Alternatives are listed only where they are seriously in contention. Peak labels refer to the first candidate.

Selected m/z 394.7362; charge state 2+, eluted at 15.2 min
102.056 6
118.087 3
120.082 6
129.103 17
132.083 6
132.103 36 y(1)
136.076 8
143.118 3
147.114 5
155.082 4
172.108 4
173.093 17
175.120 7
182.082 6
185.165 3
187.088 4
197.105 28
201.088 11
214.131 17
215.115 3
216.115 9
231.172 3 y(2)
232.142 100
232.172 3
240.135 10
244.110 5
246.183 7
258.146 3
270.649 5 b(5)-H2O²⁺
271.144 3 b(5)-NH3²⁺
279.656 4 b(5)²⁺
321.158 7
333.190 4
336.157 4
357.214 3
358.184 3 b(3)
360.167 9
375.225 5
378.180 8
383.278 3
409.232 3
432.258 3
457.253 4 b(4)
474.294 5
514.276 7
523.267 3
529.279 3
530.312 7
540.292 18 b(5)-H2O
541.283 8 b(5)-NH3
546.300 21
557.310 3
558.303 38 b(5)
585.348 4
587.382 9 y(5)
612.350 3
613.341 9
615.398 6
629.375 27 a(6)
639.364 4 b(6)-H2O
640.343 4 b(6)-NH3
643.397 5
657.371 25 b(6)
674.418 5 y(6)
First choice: NSRVTVL
Estimated probability: 99%
Elemental formula: C33H61N11O11 | Calculated mass: 787.4552 Da | Precursor mass error: +3.4 ppm | Cleavages seen: 6 of 6 | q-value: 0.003 | Specificity: one end was not made by the enzyme | Order not shown by the fragments: none

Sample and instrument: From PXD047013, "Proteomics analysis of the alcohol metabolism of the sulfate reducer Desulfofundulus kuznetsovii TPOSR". Taxonomy: Desulfofundulus sp. TPOSR. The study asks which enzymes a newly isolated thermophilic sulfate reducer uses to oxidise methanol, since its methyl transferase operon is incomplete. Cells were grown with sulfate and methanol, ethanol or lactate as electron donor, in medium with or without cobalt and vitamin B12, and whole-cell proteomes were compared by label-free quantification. Conditions of this sample: strain: TPOSR (DSM 110707); genome: GCF_011393055.1; material: cells; time: mid-exponential phase. enzyme=trypsin. Measured on Orbitrap Exploris 480 (HCD).